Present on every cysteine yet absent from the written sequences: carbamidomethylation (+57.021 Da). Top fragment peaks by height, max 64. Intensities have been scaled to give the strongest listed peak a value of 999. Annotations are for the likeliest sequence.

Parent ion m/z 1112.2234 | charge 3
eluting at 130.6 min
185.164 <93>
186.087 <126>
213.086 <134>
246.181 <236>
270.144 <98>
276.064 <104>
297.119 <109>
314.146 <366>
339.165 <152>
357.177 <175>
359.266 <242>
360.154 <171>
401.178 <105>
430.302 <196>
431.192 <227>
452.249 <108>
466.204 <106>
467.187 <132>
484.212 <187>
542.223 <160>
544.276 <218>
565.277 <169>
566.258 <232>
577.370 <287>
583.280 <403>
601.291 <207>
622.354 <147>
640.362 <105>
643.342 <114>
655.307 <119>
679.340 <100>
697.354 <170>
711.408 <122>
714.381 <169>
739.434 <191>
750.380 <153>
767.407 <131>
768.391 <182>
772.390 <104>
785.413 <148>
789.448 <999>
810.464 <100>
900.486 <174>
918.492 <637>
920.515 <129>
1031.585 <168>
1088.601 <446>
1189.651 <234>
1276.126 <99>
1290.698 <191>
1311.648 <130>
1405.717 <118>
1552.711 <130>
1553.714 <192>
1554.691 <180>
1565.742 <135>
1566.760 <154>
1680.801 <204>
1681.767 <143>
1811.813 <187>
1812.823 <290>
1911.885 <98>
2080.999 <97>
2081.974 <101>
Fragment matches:
246.181  y2 +VK
359.266  y3 +L
430.302  y4 +A
577.370  y5 +F
789.448  y7 +PD
918.492  y8 +E
1031.585  y9 +I
1088.601  y10 +G
1189.651  y11 +T
1290.698  y12 +T
1405.717  y13 +D
1565.742  y14 +C
1680.801  y15 +D
1811.813  y16 +M
2080.999  y19 +GLV
186.087  b2 +NA
314.146  b3 +Q
401.178  b4 +S
601.291  b6 +TV
714.381  b7 +I
785.413  b8 +A
900.486  y8-18
1566.760  y30-17(2+)
297.119  b3-17
484.212  b5-18
583.280  b6-18
697.354  b7-17
767.407  b8-18
768.391  b8-17
213.086  PD internal
270.144  APT internal
276.064  DC internal
357.177  PTGT internal
360.154  PDF internal
431.192  PDFA internal
544.276  PDFAL internal
643.342  PDFALV internal
1812.823  y16 isotope
Candidate: NAQSTVIAPTGTIGLVMDCDTTGIEPDFALVK
Assignment confidence: 0.95
PTMs: only the fixed ones
Molecular formula: C144H236N36O50S2
Error: +0.3 ppm
Matched intensity: 71%
Cleavages seen: 21 of 31
Species: Ruegeria pomeroyi
Neutral mass: 3333.648 Da
Order taken from the database: N1-A2, T5-V6, P9-I13, G14-V16, P26-D27, V31-K32

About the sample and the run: Organisms in this study: Alteromonas macleodii and Ruegeria pomeroyi DSS-3. Sample details: strain: DSS-3; material: cells; medium: glucose + acetate. The protease used was trypsin. Spectra from Orbitrap Fusion.